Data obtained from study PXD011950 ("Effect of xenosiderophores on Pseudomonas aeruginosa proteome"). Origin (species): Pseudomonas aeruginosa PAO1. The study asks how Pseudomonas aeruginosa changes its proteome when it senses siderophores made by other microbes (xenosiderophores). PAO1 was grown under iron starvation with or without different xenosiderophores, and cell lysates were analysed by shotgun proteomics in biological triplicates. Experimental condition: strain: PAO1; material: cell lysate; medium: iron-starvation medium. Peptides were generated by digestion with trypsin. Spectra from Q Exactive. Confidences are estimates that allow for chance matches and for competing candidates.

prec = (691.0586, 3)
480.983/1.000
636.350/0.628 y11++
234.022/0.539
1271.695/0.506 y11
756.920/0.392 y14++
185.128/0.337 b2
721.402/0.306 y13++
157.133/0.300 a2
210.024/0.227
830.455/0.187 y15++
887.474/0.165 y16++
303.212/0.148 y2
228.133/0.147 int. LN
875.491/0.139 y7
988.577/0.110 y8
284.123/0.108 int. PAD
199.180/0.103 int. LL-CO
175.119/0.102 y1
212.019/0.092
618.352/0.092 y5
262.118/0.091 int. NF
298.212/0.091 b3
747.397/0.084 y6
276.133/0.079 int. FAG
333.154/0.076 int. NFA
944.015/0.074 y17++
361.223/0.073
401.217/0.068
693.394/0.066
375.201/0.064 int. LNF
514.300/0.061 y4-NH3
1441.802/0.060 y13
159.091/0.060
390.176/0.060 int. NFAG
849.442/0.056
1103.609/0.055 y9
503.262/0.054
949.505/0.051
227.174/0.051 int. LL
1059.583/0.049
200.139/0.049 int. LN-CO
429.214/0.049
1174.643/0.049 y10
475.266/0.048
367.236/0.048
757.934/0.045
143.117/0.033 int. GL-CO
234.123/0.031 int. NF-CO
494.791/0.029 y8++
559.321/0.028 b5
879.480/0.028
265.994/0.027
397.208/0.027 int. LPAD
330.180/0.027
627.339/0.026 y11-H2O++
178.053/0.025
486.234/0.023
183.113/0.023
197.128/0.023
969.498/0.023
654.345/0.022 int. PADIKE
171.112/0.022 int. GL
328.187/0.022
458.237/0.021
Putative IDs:
1) ALLNFAGLPADIKESVEKR | almost certain
Modified residues: none | Mass error: +3.2 ppm | Backbone bonds with an ion: 14 of 18 | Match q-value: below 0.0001 | Source protein: Phosphoenolpyruvate synthase (ppsA, Q02KR1) | Neutral mass: 2070.154 Da